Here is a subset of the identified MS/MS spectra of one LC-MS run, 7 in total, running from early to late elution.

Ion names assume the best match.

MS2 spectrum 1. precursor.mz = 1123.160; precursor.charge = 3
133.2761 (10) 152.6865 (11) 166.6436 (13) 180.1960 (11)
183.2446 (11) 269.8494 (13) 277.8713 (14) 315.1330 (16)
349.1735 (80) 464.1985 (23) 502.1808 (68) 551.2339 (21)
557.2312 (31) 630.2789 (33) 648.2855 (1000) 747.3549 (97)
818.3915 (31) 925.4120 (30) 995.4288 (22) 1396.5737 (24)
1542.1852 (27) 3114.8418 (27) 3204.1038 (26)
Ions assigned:
315.1330  b(3)
349.1735  y(3)
464.1985  y(4)
502.1808  int PSDSD
551.2339  y(5)
557.2312  b(5)
630.2789  y(6)-H2O
648.2855  y(6)
747.3549  y(7)
818.3915  y(8)
925.4120  b(9)
1396.5737  b(14)
Best hit: NAEQNGPVDGQGDNPGPQAAEQGTDTAVPSDSDK with an M+1 precursor
Match confidence: 85%
Modified residues: none
Theoretical neutral mass: 3365.4516 Da
Protein: Heat shock 70 kDa protein 4 (HSPA4, P34932)

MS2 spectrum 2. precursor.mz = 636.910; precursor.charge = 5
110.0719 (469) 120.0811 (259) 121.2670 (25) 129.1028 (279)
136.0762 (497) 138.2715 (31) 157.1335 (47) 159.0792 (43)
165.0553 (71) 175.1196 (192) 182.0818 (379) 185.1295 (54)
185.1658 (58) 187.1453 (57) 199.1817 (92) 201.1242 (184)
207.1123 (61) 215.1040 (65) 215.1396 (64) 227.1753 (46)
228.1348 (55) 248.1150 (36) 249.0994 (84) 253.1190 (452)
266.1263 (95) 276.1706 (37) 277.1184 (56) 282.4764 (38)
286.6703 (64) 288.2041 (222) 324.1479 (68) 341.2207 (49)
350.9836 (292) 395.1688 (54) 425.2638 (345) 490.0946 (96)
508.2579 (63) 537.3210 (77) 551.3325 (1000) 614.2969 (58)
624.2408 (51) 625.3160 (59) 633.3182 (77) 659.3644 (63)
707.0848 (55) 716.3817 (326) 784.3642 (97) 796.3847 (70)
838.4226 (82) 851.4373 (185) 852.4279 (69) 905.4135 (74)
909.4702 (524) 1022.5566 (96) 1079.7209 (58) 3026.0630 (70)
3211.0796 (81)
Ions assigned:
110.0719  imm H
120.0811  imm F
136.0762  imm Y
175.1196  y(1)
248.1150  b(2)-H2O
249.0994  b(2)-NH3
266.1263  b(2)
286.6703  y(4)++
288.2041  y(2)
395.1688  b(3)
425.2638  y(3)
508.2579  b(4)
659.3644  y(5)
716.3817  y(6)
784.3642  y(13)++
851.4373  b(7)
905.4135  y(15)++
Best hit: HQELETLKDLYNQDDNHQELGSFHIR with an M+1 precursor
Match confidence: 90%
Modified residues: none
Theoretical neutral mass: 3178.5068 Da
Protein: Vacuolar protein sorting-associated protein 16 homolog (VPS16, Q9H269)

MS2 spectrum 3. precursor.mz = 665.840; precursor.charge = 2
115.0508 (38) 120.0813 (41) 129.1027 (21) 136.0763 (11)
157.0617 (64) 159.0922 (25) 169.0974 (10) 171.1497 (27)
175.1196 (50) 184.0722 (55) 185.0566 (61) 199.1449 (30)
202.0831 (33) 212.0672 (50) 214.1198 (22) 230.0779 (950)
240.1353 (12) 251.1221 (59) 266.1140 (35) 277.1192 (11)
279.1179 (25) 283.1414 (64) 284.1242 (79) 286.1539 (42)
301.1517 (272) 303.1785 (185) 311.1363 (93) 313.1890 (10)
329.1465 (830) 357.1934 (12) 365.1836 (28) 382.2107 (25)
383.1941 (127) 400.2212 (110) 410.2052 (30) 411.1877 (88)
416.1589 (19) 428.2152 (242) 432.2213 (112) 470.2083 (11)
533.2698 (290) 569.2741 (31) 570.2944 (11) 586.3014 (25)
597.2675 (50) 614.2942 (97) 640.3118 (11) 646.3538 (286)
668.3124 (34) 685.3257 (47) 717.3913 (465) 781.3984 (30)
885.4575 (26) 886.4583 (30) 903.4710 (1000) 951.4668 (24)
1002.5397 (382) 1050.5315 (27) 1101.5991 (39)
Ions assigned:
159.0922  imm W
171.1497  int VV-CO
175.1196  y(1)
199.1449  int VV
202.0831  a(2)
212.0672  b(2)-H2O
230.0779  b(2)
286.1539  y(2)-NH3
301.1517  a(3)
303.1785  y(2)
311.1363  b(3)-H2O
329.1465  b(3)
357.1934  int VWA
400.2212  a(4)
410.2052  b(4)-H2O
411.1877  b(4)-NH3
428.2152  b(4)
432.2213  y(3)
533.2698  y(4)
586.3014  a(5)
597.2675  b(5)-NH3
614.2942  b(5)
646.3538  y(5)
668.3124  b(6)-NH3
685.3257  b(6)
717.3913  y(6)
885.4575  y(7)-H2O
903.4710  y(7)
1002.5397  y(8)
1101.5991  y(9)
Best hit: NN[Deamidated]VVWALTEQR
Match confidence: 95%
Modified residues: deamidation on N2
Theoretical neutral mass: 1329.6677 Da
Protein: Tectonin beta-propeller repeat-containing protein 2 (TECPR2, O15040)

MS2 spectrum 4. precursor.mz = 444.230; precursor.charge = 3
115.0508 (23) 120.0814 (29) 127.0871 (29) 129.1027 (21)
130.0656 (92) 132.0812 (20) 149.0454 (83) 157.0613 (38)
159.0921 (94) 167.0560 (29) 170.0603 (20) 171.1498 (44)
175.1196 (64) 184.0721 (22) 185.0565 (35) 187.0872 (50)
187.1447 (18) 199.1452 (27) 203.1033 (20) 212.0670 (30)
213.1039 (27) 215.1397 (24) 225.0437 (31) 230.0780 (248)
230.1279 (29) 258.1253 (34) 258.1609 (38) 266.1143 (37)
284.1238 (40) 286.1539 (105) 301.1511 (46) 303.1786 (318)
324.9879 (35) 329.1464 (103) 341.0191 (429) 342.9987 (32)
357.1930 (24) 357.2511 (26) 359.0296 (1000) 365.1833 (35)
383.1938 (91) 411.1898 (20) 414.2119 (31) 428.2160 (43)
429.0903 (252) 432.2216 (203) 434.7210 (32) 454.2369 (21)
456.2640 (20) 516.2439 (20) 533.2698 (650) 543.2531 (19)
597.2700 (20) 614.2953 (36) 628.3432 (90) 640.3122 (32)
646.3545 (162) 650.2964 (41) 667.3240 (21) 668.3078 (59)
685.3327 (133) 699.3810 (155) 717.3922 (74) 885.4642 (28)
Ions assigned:
159.0921  imm W
171.1498  int VV-CO
175.1196  y(1)
187.1447  int LT-CO
199.1452  int VV
212.0670  b(2)-H2O
215.1397  int LT
230.0780  b(2)
230.1279  int WA-CO
258.1253  int WA
286.1539  y(2)-NH3
301.1511  a(3)
303.1786  y(2)
329.1464  b(3)
357.1930  int VWA
411.1898  b(4)-NH3
414.2119  y(3)-H2O
428.2160  b(4)
432.2216  y(3)
456.2640  int VVWA
516.2439  y(4)-NH3
533.2698  y(4)
597.2700  b(5)-NH3
614.2953  b(5)
628.3432  y(5)-H2O
646.3545  y(5)
667.3240  b(6)-H2O
668.3078  b(6)-NH3
685.3327  b(6)
699.3810  y(6)-H2O
717.3922  y(6)
885.4642  y(7)-H2O
Best hit: NN[Deamidated]VVWALTEQR
Match confidence: 85%
Other possibilities: N[Deamidated]NVVWALTEQR (confidence 15%)
Modified residues: deamidation on N2
Theoretical neutral mass: 1329.6677 Da
Protein: Tectonin beta-propeller repeat-containing protein 2 (TECPR2, O15040)

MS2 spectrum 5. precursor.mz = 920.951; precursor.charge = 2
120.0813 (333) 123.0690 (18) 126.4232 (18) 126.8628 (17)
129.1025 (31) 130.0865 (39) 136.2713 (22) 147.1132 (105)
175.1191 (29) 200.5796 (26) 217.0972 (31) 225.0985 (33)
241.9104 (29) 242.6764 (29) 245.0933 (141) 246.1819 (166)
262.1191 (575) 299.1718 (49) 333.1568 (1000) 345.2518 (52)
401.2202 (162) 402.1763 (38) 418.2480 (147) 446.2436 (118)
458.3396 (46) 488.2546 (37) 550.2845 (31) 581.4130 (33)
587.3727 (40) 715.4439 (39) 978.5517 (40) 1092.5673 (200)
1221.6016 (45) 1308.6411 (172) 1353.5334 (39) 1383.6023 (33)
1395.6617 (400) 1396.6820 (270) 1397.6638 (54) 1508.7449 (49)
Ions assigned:
120.0813  imm F
129.1025  y(1)-H2O
130.0865  y(1)-NH3
147.1132  y(1)
245.0933  b(2)-NH3
246.1819  y(2)
262.1191  b(2)
299.1718  int NAI
333.1568  b(3)
345.2518  y(3)
418.2480  a(4)
446.2436  b(4)
458.3396  y(4)
587.3727  y(5)
715.4439  y(6)
1092.5673  y(9)
1221.6016  y(10)
1308.6411  y(11)
1395.6617  y(12)
1508.7449  y(13)
Best hit: FNAISSEDFDQELVVK
Match confidence: 99%
Modified residues: none
Theoretical neutral mass: 1839.8891 Da
Protein: Tectonin beta-propeller repeat-containing protein 2 (TECPR2, O15040)

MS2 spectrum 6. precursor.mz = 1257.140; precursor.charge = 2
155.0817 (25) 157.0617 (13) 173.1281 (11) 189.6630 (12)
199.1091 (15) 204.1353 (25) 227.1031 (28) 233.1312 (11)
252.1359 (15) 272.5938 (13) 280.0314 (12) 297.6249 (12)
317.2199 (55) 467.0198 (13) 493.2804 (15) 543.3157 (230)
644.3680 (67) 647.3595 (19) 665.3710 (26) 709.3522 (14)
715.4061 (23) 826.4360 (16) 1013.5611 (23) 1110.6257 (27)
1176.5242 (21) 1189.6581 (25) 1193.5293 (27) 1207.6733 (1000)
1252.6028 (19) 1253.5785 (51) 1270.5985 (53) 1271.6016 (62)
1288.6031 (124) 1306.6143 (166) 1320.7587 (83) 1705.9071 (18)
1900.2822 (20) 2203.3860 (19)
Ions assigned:
155.0817  int PG
157.0617  b(2)-H2O
199.1091  int TP
204.1353  y(2)
227.1031  int PE
252.1359  int PPG
317.2199  y(3)
493.2804  int PPGLQ
543.3157  y(5)
644.3680  y(6)
715.4061  y(7)
826.4360  y(8)-NH3
1013.5611  y(10)
1110.6257  y(11)
1176.5242  b(13)-NH3
1189.6581  y(12)-H2O
1193.5293  b(13)
1207.6733  y(12)
1288.6031  b(14)-H2O
1306.6143  b(14)
1320.7587  y(13)
Best hit: SSSLNSTDSGSGLLPPGLQATPELGK
Match confidence: 90%
Modified residues: none
Theoretical neutral mass: 2512.2657 Da
Protein: Tectonin beta-propeller repeat-containing protein 2 (TECPR2, O15040)

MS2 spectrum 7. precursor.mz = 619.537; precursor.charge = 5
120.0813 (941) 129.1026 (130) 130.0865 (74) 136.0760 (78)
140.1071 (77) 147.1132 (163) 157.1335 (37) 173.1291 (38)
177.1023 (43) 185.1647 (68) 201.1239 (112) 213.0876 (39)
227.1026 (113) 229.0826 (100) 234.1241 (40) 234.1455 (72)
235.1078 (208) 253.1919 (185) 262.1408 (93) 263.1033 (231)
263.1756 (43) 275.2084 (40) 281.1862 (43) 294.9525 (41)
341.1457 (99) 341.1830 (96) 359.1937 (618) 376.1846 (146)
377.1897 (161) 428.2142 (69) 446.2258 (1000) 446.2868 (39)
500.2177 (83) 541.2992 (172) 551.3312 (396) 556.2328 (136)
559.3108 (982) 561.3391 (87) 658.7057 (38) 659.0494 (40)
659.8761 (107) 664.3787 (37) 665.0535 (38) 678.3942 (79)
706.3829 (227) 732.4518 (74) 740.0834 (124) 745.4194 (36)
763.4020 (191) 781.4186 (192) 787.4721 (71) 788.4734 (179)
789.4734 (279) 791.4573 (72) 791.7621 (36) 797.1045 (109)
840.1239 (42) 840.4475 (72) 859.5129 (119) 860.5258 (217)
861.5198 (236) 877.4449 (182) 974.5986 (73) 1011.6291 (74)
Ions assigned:
120.0813  imm F
129.1026  y(1)-H2O
130.0865  y(1)-NH3
136.0760  imm Y
147.1132  y(1)
173.1291  int LS-CO
201.1239  int LS
213.0876  int PD
227.1026  int PE
262.1408  y(2)
341.1457  int PEN
341.1830  y(3)-H2O
359.1937  y(3)
428.2142  y(4)-H2O
446.2258  y(4)
541.2992  y(5)-H2O
559.3108  y(5)
664.3787  b(16)+++
678.3942  b(11)++
706.3829  y(6)
763.4020  y(7)
877.4449  y(8)
Best hit: RPYEKGRLIIEFKVNFPENGFLSPDK
Match confidence: 90%
Modified residues: none
Theoretical neutral mass: 3092.6447 Da
Protein: DnaJ homolog subfamily A member 1 (DNAJA1, P31689)

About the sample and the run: In terms of species, the sample is from Homo sapiens. Enzyme: trypsin. Frag. method: HCD.